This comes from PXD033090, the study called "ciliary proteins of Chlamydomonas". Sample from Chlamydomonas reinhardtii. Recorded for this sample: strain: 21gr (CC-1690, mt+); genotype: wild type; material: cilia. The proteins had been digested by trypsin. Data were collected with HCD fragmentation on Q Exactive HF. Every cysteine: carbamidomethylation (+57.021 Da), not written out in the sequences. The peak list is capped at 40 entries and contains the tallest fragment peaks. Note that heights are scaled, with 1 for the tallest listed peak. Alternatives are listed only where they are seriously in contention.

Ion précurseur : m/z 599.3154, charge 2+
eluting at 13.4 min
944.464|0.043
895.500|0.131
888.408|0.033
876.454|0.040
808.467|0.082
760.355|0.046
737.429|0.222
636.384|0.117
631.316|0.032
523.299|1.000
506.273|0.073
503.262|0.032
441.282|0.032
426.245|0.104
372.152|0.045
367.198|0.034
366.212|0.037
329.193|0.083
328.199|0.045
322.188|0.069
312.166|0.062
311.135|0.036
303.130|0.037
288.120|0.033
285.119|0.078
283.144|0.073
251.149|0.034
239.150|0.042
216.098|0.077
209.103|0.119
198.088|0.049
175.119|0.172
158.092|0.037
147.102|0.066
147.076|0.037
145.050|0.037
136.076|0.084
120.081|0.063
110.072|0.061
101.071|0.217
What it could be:
#1 SSQSATLPPPGR (99%)
Elemental formula: C50H84N16O18 | Theoretical neutral mass: 1196.6149 Da | Error: +1.1 ppm | Share of listed intensity explained: 71% | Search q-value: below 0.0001 | Source protein: EF-hand domain-containing protein (CHLRE_12g505250v5, A8IJV3) | Location: 179-190 | Organism: Chlamydomonas reinhardtii
Fragment annotation: y5 523.30, y7 737.43, immonium Q 101.07, y1 175.12, y9 895.50, y6 636.38, y4 426.25, y3 329.19, y8 808.47, b3-H2O 285.12, internal-SQ 216.10, y5-NH3 506.27, y3-NH3 312.17, internal-SQ-H2O 198.09, b4-H2O 372.15, y1-NH3 158.09, b3 303.13, a2 147.08